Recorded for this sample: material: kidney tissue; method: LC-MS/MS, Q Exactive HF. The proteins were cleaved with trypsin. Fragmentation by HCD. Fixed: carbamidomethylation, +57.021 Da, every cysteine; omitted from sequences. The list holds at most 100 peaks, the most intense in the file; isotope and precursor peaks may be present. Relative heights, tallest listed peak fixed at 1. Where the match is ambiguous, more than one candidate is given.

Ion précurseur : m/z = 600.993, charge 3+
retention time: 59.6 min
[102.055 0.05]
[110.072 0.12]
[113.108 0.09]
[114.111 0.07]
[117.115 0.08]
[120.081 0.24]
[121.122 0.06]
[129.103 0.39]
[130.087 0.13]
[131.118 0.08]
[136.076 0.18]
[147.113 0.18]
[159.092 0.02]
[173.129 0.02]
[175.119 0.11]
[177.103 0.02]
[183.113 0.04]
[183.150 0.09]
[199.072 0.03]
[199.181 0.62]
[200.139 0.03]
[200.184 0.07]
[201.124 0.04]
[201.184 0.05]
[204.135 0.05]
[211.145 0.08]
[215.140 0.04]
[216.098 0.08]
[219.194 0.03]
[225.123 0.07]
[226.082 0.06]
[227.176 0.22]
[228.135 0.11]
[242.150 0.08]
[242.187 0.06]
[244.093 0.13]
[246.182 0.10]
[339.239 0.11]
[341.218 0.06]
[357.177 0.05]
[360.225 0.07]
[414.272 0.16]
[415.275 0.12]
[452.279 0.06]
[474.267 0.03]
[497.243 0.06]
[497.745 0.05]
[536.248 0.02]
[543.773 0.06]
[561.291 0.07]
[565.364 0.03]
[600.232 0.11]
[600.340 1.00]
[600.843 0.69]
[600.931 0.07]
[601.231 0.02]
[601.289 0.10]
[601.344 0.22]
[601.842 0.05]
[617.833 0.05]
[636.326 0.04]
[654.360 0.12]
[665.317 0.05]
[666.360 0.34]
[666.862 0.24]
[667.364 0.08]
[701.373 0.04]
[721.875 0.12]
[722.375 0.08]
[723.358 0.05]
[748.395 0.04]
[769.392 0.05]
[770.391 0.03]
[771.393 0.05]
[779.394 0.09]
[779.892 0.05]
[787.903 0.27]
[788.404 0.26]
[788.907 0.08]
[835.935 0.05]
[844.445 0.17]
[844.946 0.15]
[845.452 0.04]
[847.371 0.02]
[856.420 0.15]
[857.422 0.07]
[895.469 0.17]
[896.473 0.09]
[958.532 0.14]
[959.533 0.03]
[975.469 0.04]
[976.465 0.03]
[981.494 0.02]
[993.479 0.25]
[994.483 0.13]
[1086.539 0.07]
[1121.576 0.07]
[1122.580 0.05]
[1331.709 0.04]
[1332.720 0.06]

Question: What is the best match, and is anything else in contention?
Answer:
1. ILNEPLKHSDFFNVK (confidence 99%)

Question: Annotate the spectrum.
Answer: 199.181 [a2]; 129.103 [y1-H2O]; 666.360 [y11^2+]; 787.903 [y13^2+]; 788.404 [y13^2+ isotope]; 993.479 [y8]; 666.862 [y11^2+ isotope]; 120.081 [F immonium]; 227.176 [b2]; 147.113 [y1]; 844.445 [y14^2+]; 856.420 [y7]; 844.946 [y14^2+ isotope]; 244.093 [int NE]; 130.087 [y1-NH3]; 994.483 [y8 isotope]; 654.360 [y5]; 721.875 [y12-H2O^2+]; 110.072 [H immonium]; 228.135 [int LN]; 339.239 [int PLK]; 246.182 [y2]; 779.394 [y13-NH3^2+]; 183.150 [int PL-CO]; 216.098 [int NE-CO]; 722.375 [y12-H2O^2+ isotope]; 667.364 [y11^2+ 2nd isotope]; 211.145 [int PL]; 788.907 [y13^2+ 2nd isotope]; 360.225 [y3]; 857.422 [y7 isotope]; 1121.576 [y9]; 561.291 [y9^2+]; 200.184 [a2 isotope]; 341.218 [b3]; 1332.720 [y11 isotope]; 242.187 [int LK]; 226.082 [int NE-H2O]; 497.243 [y8^2+]; 102.055 [E immonium]; 779.892 [y13-NH3^2+ isotope]; 1122.580 [y9 isotope]; 497.745 [y8^2+ isotope]; 769.392 [y6]; 835.935 [y14-NH3^2+]; 357.177 [int LNE]; 617.833 [y10^2+]; 845.452 [y14^2+ 2nd isotope]; 1331.709 [y11]; 975.469 [y8-H2O]; 976.465 [y8-H2O isotope]; 770.391 [y6 isotope]; 200.139 [int LN-CO]

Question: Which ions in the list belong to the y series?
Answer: y1, y2, y3, y5, y6, y7, y8, y9, y10, y11, y13 and y14.

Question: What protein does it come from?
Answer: Small ribosomal subunit protein uS2m (MRPS2, Q9Y399), residues 62 to 76.

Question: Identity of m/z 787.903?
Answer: The peak at m/z 787.903 is assigned to y13^2+, which represents the last 13 residues (NEPLKHSDFFNVK), charge 2+.

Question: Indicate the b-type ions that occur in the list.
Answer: b2 and b3.